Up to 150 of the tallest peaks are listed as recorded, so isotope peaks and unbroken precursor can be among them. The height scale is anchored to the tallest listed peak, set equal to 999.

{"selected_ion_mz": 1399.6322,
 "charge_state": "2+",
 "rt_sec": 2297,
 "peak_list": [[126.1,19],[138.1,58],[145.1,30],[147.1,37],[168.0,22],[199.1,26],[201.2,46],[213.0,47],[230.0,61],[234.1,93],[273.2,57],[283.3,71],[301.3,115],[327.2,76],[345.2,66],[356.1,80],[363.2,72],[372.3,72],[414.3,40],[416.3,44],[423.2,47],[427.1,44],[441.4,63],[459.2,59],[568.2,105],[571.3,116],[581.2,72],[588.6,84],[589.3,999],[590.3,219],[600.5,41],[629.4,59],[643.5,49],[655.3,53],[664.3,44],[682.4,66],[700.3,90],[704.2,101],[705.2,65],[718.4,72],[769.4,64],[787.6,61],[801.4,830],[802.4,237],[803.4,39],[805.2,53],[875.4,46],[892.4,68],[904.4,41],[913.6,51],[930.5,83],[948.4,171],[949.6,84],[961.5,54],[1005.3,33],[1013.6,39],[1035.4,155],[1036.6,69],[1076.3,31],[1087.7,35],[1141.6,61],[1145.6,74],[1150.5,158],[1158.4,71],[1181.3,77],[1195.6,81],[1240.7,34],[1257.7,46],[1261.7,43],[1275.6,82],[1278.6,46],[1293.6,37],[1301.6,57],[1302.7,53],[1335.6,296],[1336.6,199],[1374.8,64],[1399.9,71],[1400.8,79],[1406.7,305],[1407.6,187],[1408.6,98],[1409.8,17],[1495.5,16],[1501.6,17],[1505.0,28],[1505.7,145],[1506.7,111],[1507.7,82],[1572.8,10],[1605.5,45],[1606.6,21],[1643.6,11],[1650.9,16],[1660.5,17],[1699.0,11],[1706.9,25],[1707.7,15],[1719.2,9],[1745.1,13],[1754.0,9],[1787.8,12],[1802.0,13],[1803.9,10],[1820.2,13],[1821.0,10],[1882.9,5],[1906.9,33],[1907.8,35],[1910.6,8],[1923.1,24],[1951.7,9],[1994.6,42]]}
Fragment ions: 147.1 = y1 +K | 234.1 = y2 +S | 363.2 = y3 +E | 589.3 = y5 +PE | 704.2 = y6 +D | 801.4 = y7 +P | 948.4 = y8 +F | 1035.4 = y9 +S | 1150.5 = y10 +D | 1278.6 = y11 +Q | 1335.6 = y12 +G | 1406.7 = y13 +A | 1505.7 = y14 +V | 1906.9 = y18 | 230.0 = b3 +ASA | 301.3 = b4 +A | 372.3 = b5 +A | 459.2 = b6 +S | 718.4 = b9 +GTT | 892.4 = b11 +SS | 1293.6 = b15 | 345.2 = y3-H2O | 571.3 = y5-H2O | 930.5 = y8-H2O | 283.3 = b4-H2O | 441.4 = b6-H2O | 700.3 = b9-H2O | 875.4 = b11-NH3 | 961.5 = b12-H2O | 1275.6 = b15-H2O | 1374.8 = b16-H2O | 273.2 = a4 | 590.3 = y5 isotope | 802.4 = y7 isotope | 1036.6 = y9 isotope | 1336.6 = y12 isotope | 1407.6 = y13 isotope | 1506.7 = y14 isotope | 1907.8 = y18 isotope
Best candidate: ASAAASGTTSSSNTVVAGQDSFPDPEESK
Conf.: near certain, 99%
Mods: none | Intensity explained: 65% | Cleavages seen: 19 of 28 | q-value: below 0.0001 | Protein's organism: Mus musculus | Neutral mass: 2797.250 Da | Residues whose order the peaks leave open: A1-A3, G7-T9, S12-V15, P25-E26

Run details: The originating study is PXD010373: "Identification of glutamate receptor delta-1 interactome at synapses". The biological source of the sample is Mus musculus. Sample details: strain: Swiss; material: brain synaptic membrane fraction; time: postnatal day 15; extract: immunoprecipitation, on-bead tryptic digest. Proteins were subjected to digestion with trypsin. Mass spectrometer: Orbitrap Fusion Lumos. Fragmentation method: HCD. Fragments were measured at unit resolution, so match them within 0.5 m/z.